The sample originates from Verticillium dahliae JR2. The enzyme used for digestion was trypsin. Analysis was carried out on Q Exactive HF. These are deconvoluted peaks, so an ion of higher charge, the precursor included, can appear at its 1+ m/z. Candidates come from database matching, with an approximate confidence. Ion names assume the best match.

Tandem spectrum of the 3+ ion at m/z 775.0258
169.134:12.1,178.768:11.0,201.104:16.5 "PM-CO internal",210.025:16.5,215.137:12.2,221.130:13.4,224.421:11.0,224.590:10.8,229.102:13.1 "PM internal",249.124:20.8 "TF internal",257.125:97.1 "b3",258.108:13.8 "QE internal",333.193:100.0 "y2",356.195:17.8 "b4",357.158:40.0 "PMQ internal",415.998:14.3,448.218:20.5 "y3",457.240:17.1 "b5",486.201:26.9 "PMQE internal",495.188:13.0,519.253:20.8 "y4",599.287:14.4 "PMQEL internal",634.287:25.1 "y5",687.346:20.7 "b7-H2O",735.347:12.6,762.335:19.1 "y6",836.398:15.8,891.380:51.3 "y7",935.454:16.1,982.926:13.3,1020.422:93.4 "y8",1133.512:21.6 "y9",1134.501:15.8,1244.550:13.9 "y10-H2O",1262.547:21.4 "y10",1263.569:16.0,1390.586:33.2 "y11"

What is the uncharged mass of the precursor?
M = (m/z − 1.00728) × 3 = 2322.056 Da.

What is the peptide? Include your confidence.
GAQVTFTPMQELEEQDADWK (99%)

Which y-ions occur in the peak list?
y2, y3, y4, y5, y6, y7, y8, y9, y10 and y11.

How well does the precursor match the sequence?
The m/z calculates to 775.0231, so the error is +3.5 ppm.

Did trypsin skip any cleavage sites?
No.